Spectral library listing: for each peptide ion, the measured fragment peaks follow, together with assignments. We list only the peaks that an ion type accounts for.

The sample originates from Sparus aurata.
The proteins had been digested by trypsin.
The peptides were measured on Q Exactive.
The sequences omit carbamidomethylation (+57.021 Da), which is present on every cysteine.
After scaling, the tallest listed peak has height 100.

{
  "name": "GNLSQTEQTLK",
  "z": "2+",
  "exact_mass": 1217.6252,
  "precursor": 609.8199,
  "data": [[934.481,41,"y8"],[830.422,11,"y7-NH3"],[719.391,19,"y6"],[359.154,10,"internal QTE"],[285.155,12,"b3"],[172.071,61,"b2"],[147.112,32,"y1"],[130.086,29,"y1-NH3"],[129.102,37,"y1-H2O"],[102.055,20,"imm E"],[101.071,20,"imm Q"],[86.097,100,"imm L/I"]]
}
Probability correct: 99%

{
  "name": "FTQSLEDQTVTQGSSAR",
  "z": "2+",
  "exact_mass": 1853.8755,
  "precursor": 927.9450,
  "data": [[1279.589,100,"y12 isotope"],[1278.591,85,"y12"],[1149.551,43,"b10"],[1034.520,44,"y10"],[906.461,60,"y9"],[805.413,36,"y8"],[605.298,26,"y6"],[477.240,70,"y5"],[333.186,22,"y3"],[249.123,25,"b2"],[221.128,28,"a2"]]
}
Probability correct: 99%

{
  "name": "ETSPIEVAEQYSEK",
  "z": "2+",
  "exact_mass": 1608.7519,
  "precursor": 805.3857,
  "data": [[1292.632,37,"y11"],[1195.580,21,"y10"],[1082.496,74,"y9"],[953.455,57,"y8"],[854.387,67,"y7"],[783.350,25,"y6"],[646.820,35,"y11++"],[526.249,20,"y4"],[363.185,26,"y3"],[340.185,46,"internal PIE"],[300.118,23,"b3-H2O"],[213.086,38,"b2-H2O"],[147.112,84,"y1"],[136.075,98,"imm Y"],[130.086,41,"y1-NH3"],[129.102,100,"y1-H2O"]]
}
Probability correct: 99%